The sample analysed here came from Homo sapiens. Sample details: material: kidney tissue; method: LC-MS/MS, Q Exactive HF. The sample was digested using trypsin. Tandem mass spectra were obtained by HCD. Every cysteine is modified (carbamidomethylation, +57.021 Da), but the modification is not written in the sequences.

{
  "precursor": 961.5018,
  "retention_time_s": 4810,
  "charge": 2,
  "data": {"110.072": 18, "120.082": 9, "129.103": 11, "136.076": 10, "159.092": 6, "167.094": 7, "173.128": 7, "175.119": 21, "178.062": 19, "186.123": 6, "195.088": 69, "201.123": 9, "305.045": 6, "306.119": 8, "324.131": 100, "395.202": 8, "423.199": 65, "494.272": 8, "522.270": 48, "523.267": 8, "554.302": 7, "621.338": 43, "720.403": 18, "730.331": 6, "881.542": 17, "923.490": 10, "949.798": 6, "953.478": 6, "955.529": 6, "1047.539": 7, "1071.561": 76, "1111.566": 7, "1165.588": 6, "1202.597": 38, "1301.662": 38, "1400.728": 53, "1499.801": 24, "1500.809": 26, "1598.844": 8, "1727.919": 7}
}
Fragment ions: {"175.119": "y1", "1071.561": "y9", "1202.597": "y10", "1301.662": "y11", "1400.728": "y12", "1499.801": "y13", "1727.919": "y15", "195.088": "b2", "324.131": "b3", "423.199": "b4", "522.270": "b5", "621.338": "b6", "720.403": "b7", "306.119": "b3-H2O", "167.094": "a2", "395.202": "a4", "494.272": "a5", "110.072": "imm H", "159.092": "imm W", "1500.809": "y13 iso1"}
What it could be:
- GHEVVVVMPEVSWQLGR: 99%
Mods: none
Error: +0.5 ppm
Matched intensity: 80%
Bonds covered: 8 of 16
Order not fixed by the main ion series: G1-H2, P9-G16